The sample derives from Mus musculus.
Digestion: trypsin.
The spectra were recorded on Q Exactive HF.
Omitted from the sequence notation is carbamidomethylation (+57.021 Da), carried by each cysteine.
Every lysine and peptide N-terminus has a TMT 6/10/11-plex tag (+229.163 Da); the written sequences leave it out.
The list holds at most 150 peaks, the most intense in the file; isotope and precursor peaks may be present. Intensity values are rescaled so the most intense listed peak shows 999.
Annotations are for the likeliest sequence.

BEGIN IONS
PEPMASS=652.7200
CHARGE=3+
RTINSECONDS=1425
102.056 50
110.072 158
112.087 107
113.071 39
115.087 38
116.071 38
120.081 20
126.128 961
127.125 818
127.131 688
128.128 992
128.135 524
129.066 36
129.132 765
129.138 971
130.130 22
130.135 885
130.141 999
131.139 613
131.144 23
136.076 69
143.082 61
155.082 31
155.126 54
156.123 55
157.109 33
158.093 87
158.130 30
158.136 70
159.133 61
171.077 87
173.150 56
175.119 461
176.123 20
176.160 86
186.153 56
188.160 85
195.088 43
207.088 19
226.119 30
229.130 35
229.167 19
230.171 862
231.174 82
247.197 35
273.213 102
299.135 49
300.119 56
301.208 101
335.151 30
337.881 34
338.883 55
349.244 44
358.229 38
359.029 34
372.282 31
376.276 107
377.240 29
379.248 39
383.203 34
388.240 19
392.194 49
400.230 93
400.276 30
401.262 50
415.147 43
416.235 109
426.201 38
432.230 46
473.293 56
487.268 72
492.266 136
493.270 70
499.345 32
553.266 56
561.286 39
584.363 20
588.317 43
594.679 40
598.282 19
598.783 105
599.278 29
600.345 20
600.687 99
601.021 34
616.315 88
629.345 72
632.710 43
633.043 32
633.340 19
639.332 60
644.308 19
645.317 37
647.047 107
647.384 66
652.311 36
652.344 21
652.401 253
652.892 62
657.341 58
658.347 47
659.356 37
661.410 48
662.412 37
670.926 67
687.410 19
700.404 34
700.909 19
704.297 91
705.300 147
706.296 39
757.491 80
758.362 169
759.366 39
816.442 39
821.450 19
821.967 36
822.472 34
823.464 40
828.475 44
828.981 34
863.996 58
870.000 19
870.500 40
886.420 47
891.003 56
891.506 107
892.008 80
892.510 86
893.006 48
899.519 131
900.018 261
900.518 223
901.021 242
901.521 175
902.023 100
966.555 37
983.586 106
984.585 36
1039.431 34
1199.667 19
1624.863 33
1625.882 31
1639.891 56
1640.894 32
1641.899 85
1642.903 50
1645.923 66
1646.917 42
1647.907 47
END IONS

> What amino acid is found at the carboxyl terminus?
R, arginine.

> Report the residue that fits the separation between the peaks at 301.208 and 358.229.
Gap: 57.021 | Match: glycine (G) | Residue mass: 57.021

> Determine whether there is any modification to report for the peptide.
No modifications to list.

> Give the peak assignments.
y1+ +R 175.12; y3+ +PQ 400.23; y4+ +K 757.49; y4++ 379.25; y6+ +PE 983.59; y7++ +K 670.93; y10++ +GEE 828.48; b1+ +A 301.21; b2+ +G 358.23; b3+ +E 487.27; b4+ +E 616.32; b7+ +KPE 1199.67; y1-H2O+ 157.11; y1-NH3+ 158.09; y3-NH3+ 383.20; y6-NH3+ 966.56; a1+ 273.21; a4+ 588.32; p-NH3+++ 647.05; int. EKP 584.36; immonium E 102.06; immonium R-NH3 112.09; tag ion 230.17; reporter ion 126.13; reporter ion 127.13; reporter ion 127.13; reporter ion 128.13; reporter ion 128.14; reporter ion 129.13; reporter ion 129.14; reporter ion 130.13; reporter ion 130.14; reporter ion 130.14; reporter ion 131.14; reporter ion 131.14; y1+ M+1 176.12; tag ion M+1 231.17; p-NH3+++ M+1 647.38; y10++ M+1 828.98; y6+ M+1 984.59

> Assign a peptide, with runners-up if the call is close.
AGEEKPEKPQR, probability 90%

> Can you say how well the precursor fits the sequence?
Using the theoretical m/z of 652.7209, one obtains an error of -1.4 ppm.

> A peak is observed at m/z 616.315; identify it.
The peak at m/z 616.315 belongs to b4+, i.e. the first 4 residues (AGEE), charge 1+.